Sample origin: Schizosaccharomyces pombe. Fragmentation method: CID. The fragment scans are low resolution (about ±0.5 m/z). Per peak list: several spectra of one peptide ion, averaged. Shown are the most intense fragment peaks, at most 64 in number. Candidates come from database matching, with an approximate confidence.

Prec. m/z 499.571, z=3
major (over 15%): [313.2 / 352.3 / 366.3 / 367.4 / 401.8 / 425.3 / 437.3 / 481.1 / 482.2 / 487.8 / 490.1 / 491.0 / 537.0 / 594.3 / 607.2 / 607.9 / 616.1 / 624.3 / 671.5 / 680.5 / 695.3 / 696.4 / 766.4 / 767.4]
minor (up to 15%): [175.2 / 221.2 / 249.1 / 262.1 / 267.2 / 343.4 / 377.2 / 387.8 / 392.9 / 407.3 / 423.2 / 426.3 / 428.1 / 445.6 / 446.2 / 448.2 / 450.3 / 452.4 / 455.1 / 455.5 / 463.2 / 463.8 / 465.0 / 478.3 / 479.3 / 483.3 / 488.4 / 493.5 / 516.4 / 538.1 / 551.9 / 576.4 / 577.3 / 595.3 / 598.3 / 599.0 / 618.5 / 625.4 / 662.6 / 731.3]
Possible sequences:
* HEQAAGHAAQAYSR (99%)
Calculated monoisotopic mass: 1495.6916 Da | Backbone bonds with an ion: 12 of 13 | Organism: Schizosaccharomyces pombe | Residues the ladder does not order: Q10-A11
Ions assigned: b7++ (366.3) | b8++ (401.8) | y6 (695.3) | y7 (766.4) | y5 (624.3) | b9++ (437.3) | y13++ (680.5) | b6 (594.3) | y9++ (481.1) | b11++ (537.0) | y6 iso1 (696.4) | y7 iso1 (767.4) | y3 (425.3) | y12++ (616.1) | b2 (267.2) | b2-H2O or y4++ (249.1) | y3-H2O (407.3) | y8++ (452.4) | y11++ (551.9) | y5 iso1 (625.4) | b7 (731.3) | b3-H2O (377.2) | b6 iso1 (595.3) | y1 (175.2) | y4-H2O (478.3) | y10++ (516.4) | y2 (262.1) | y3 iso1 (426.3) | b12++ (618.5)